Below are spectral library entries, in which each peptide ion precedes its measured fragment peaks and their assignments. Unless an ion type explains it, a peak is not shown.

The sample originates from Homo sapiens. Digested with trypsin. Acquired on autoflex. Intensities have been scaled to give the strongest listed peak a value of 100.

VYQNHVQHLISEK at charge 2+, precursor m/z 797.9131
363.184,31 [y3+]
476.273,47 [y4+]
560.283,73 [b9++]
594.307,31 [y10-NH3++]
658.327,24 [y11-NH3++]
660.343,44 [b11++]
666.846,84 [y11++]
741.363,58 [b6+]
789.409,100 [precursor-NH3++]
854.466,54 [y7+]
1090.592,28 [y9+]
1204.636,40 [y10+]
Reliability: high, 99%